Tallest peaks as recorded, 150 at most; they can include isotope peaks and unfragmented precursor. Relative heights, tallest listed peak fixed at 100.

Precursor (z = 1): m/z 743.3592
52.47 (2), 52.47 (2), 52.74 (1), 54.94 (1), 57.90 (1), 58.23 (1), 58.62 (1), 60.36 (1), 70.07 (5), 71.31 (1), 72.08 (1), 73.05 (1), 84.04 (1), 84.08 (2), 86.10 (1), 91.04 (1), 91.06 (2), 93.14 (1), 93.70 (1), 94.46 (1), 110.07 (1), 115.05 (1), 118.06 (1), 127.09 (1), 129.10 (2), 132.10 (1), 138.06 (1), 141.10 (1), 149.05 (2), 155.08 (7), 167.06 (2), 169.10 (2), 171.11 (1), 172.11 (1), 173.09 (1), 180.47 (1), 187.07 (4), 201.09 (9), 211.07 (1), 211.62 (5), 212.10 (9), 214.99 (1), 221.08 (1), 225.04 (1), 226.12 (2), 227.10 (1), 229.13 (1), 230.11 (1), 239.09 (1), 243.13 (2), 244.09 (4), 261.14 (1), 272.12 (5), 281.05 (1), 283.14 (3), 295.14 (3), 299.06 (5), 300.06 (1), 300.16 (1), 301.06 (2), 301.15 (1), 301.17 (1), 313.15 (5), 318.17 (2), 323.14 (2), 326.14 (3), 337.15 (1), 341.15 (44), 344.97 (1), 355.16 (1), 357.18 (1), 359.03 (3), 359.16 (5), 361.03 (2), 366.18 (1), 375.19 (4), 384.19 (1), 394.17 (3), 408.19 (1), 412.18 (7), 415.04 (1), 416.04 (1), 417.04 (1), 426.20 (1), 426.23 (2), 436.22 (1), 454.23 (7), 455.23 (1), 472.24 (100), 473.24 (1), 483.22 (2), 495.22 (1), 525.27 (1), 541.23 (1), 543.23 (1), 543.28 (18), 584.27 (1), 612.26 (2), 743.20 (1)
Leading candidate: AEAPGGEL
Assignment confidence: secure
Modified residues: none
Monoisotopic mass: 742.3497 Da
Matched intensity: 73%
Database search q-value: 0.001
Organism: Homo sapiens
Neutral mass: 742.352 Da
Order not fixed by the main ion series: A1-E2
Peak labels: 70.07 imm(P) | 84.04 imm(E-H2O) | 86.10 imm(L/I) | 115.05 internal GG | 127.09 internal PG-CO | 132.10 y1 | 141.10 internal AP-CO | 155.08 internal PG | 169.10 internal AP | 173.09 a2 | 187.07 internal GE | 201.09 b2 | 212.10 internal PGG | 226.12 internal APG | 243.13 y2-H2O | 244.09 internal GGE | 261.14 y2 | 272.12 b3 | 283.14 internal APGG | 300.16 y3-H2O | 318.17 y3 | 341.15 internal PGGE | 355.16 internal EAPG | 357.18 y4-H2O | 375.19 y4 | 408.19 b5-H2O | 426.20 b5 | 454.23 y5-H2O | 455.23 a6 | 472.24 y5 | 473.24 y5 isotope | 483.22 b6 | 525.27 y6-H2O | 543.28 y6 | 584.27 a7 | 612.26 b7

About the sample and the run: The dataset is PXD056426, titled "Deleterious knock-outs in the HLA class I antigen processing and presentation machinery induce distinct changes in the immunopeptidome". Sampled organism(s): Homo sapiens. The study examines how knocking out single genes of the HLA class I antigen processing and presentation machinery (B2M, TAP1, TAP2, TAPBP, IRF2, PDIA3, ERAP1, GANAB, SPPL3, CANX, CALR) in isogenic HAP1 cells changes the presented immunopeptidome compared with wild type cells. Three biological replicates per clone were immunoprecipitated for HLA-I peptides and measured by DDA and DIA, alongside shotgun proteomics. Sample details: strain: HAP1; material: cultured cells; extract: HLA class I immunopeptides (W6/32 immunoprecipitation). The workflow contained no protease digestion step. Data were collected with HCD fragmentation on Q Exactive HF.